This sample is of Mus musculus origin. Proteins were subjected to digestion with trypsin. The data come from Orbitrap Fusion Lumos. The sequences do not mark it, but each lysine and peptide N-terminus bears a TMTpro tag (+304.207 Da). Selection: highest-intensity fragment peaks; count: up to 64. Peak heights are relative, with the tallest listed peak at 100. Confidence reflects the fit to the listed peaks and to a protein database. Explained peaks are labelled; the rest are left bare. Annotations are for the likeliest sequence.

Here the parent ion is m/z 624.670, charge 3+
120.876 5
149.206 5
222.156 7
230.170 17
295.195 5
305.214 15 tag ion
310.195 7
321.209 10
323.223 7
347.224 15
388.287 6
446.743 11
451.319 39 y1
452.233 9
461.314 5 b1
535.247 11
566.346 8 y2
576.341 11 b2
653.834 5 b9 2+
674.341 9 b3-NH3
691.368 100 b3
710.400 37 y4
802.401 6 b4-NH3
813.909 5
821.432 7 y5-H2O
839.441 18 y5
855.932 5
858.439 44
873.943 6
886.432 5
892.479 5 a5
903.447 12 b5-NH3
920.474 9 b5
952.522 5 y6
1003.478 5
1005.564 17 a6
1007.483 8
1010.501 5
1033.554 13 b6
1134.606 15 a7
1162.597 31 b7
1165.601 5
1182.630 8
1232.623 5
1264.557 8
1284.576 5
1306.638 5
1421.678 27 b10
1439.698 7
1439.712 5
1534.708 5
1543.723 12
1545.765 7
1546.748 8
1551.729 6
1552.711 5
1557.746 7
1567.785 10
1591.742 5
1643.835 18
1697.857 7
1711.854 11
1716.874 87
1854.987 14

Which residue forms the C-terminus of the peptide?
Residue: lysine (K).

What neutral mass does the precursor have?
A neutral mass of 1870.988 Da follows from (m/z − 1.00728) × 3.

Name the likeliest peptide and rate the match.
{"RDDQTLESGDK": 0.99}

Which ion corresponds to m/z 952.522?
The peak at m/z 952.522 is the ion y6, which here means the last 6 residues (LESGDK), charge 1+.